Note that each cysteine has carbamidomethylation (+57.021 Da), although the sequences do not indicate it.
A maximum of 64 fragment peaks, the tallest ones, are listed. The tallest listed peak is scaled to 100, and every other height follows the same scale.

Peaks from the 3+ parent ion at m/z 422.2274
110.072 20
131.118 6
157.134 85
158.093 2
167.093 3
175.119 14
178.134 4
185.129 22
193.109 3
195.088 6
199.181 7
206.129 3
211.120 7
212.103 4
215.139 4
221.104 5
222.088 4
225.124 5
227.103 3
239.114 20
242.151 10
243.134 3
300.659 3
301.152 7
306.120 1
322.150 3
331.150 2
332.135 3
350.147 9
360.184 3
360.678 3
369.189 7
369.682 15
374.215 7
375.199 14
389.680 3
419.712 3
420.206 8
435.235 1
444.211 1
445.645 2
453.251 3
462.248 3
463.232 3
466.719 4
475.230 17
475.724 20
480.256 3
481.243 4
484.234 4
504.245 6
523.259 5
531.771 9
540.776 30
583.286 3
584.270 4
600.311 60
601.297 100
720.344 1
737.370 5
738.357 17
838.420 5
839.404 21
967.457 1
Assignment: ALLQTHPEAQ(deam)R
Match confidence: confident, 99%
Other candidates: none
PTMs: deamidation on Q10
Protein match: FLYWCH family member 2 (FLYWCH2, Q96CP2)
Position in protein: 79-89
Protein's organism: Homo sapiens
Observed mass: 1263.660 Da
Order taken from the database: A1-L2, A9-Q10
Assigned peaks:
110.072 20 immonium H
131.118 6 n/a
157.134 85 a2
158.093 2 y1-NH3
167.093 3 n/a
175.119 14 y1
178.134 4 n/a
185.129 22 b2
193.109 3 n/a
195.088 6 n/a
199.181 7 n/a
206.129 3 n/a
211.120 7 internal TH-CO
212.103 4 n/a
215.139 4 n/a
221.104 5 internal TH-H2O
222.088 4 n/a
225.124 5 n/a
227.103 3 internal PE
239.114 20 internal TH
242.151 10 internal LQ
243.134 3 n/a
300.659 3 n/a
301.152 7 y5(2+)
306.120 1 n/a
322.150 3 n/a
331.150 2 n/a
332.135 3 n/a
350.147 9 n/a
360.184 3 n/a
360.678 3 y6-H2O(2+)
369.189 7 n/a
369.682 15 y6(2+)
374.215 7 n/a
375.199 14 y3
389.680 3 n/a
419.712 3 n/a
420.206 8 y7(2+)
435.235 1 n/a
444.211 1 n/a
445.645 2 n/a
453.251 3 n/a
462.248 3 n/a
463.232 3 n/a
466.719 4 n/a
475.230 17 y8-H2O(2+)
475.724 20 y8-NH3(2+)
480.256 3 internal LQTH
481.243 4 n/a
484.234 4 y8(2+)
504.245 6 y4
523.259 5 n/a
531.771 9 y9-H2O(2+)
540.776 30 y9(2+)
583.286 3 y5-H2O
584.270 4 y5-NH3
600.311 60 n/a
601.297 100 y5
720.344 1 y6-H2O
737.370 5 n/a
738.357 17 y6
838.420 5 n/a
839.404 21 y7
967.457 1 y8

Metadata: The sample material stems from Homo sapiens. The proteins had been digested by trypsin. How were the ions fragmented? By HCD.